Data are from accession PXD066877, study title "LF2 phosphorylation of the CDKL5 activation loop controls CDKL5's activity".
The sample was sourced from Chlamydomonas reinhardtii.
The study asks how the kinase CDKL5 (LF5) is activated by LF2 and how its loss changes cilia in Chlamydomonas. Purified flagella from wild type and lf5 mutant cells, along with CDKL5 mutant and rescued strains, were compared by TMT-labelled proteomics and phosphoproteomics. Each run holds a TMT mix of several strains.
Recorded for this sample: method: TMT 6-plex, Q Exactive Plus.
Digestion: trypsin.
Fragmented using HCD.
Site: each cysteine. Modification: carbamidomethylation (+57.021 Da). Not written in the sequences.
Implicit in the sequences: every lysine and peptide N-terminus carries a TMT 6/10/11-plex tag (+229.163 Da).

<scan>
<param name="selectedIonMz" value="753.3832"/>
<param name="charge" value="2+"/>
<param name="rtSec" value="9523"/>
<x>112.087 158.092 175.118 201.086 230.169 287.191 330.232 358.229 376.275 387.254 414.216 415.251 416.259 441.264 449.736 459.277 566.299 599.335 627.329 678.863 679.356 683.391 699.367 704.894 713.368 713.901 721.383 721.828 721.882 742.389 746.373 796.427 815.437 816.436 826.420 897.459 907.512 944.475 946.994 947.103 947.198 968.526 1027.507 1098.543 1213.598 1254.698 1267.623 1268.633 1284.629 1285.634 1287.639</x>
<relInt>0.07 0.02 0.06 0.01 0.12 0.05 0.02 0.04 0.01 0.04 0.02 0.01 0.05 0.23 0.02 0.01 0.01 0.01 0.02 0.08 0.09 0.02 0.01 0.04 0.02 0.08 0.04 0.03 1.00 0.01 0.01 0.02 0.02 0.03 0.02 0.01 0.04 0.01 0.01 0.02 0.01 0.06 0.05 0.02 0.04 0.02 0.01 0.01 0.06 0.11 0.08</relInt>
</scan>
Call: GQM(ox)EAQAEALGR
Certainty: 0.90
Next best: nothing close
Calculated monoisotopic mass: 1504.7507 Da | Mass error: +0.8 ppm | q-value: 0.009 | Species: Chlamydomonas reinhardtii | Order not shown by the fragments: A5-E8, A9-G11
Interpreted peaks: imm. R-NH3 at 112.087, y1-NH3 at 158.092, y1 at 175.118, whole tag at 230.169, b1 at 287.191, a2 at 387.254, b2 at 415.251, y4 at 416.259, b4-CH4SO at 627.329, prec-CH4SO++ at 721.383, y8 at 815.437, b6-CH4SO at 826.420, b7-CH4SO at 897.459, y9 at 944.475, y10-CH4SO at 1027.507